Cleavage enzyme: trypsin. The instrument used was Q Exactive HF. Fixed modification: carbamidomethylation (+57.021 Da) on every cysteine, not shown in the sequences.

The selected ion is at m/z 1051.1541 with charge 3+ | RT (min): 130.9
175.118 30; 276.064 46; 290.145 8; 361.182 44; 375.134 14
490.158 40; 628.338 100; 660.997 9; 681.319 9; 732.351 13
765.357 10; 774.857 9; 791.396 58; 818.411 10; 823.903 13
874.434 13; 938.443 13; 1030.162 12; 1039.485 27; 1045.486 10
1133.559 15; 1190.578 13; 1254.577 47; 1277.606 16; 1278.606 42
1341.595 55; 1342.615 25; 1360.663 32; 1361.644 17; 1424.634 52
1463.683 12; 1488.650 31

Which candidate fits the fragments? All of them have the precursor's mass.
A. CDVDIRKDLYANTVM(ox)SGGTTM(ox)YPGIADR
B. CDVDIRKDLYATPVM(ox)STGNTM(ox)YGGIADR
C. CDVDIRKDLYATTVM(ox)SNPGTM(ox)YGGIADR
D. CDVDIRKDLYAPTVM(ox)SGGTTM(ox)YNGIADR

Pick A, CDVDIRKDLYANTVM(ox)SGGTTM(ox)YPGIADR. Matched ions (b and y): 16 for A, 8 for B, 7 for C and 8 for D.

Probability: 99%
Annotation: y6 = 628.34, y7 = 791.40, y13 = 1341.60, y14-CH4SO = 1424.63, y12 = 1254.58, b2 = 276.06, y3 = 361.18, b10 = 1278.61, b4 = 490.16, y14 = 1488.65, y1 = 175.12, y9 = 1039.49, y13-CH4SO = 1277.61, y11-CH4SO = 1133.56, b3 = 375.13, y8-CH4SO = 874.43, y12-CH4SO = 1190.58, b12++ = 732.35, b14-NH3++ = 823.90, y8 = 938.44, b12 = 1463.68, parent-NH3+++ = 1045.49, y2 = 290.15